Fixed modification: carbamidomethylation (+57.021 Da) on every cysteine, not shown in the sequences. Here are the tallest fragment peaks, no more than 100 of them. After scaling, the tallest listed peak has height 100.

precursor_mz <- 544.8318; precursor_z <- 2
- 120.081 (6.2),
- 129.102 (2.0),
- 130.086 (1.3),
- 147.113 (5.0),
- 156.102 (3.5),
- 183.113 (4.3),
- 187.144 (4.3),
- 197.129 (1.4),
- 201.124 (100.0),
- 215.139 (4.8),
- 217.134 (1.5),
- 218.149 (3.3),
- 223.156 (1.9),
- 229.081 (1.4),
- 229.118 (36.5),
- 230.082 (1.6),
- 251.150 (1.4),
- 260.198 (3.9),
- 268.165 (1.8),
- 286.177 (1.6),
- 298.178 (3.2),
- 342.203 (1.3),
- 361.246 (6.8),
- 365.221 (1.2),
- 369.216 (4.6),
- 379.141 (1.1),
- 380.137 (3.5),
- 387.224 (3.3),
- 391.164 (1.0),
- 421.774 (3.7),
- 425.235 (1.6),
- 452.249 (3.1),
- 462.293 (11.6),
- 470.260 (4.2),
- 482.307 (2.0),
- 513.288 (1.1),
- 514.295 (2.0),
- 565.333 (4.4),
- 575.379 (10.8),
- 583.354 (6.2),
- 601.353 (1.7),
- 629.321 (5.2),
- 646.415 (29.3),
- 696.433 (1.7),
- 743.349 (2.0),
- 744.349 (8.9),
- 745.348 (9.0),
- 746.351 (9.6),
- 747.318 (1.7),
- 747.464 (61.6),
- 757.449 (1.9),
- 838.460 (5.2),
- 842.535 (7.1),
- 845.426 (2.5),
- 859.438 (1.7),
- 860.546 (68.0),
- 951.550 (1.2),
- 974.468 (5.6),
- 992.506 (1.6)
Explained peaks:
y1 +K: 147.113
y2 +I: 260.198
y3 +T: 361.246
y4 +T: 462.293
y5 +L: 575.379
y6 +A: 646.415
y7 +T: 747.464
y8 +L: 860.546
b2 +DI: 229.118
b3 +L: 342.203
b5 +TA: 514.295
y1-18: 129.102
y1-17: 130.086
y8-18: 842.535
y8-18^2: 421.774
b4-18: 425.235
a2: 201.124
LT-28 internal: 187.144
LT-18 internal: 197.129
LT internal: 215.139
LTA-18 internal: 268.165
LTA internal: 286.177
TALT internal: 387.224
Suggested sequence: DILTALTTIK
Probability correct: 0.99
Other candidates: none
Theoretical neutral mass: 1087.6489 Da | Error: +0.2 ppm | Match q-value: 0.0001 | Precursor neutral mass: 1087.649 Da

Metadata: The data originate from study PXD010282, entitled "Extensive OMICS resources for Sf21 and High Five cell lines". Species in the dataset: Spodoptera frugiperda and Trichoplusia ni. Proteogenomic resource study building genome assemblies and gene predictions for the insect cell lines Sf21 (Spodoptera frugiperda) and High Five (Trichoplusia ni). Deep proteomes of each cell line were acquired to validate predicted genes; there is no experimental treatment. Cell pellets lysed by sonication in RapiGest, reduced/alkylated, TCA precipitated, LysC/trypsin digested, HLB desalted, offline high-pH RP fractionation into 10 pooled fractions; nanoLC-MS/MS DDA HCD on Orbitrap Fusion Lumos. Sample conditions: strain: High Five; material: cells; extract: tryptic peptides, high pH reversed-phase prefractionated; method: MaxQuant Andromeda peak list, HCD FTMS. Proteins were digested with trypsin. Peaks come from MaxQuant's processed lists, in which most multiply charged fragments are given as 1+.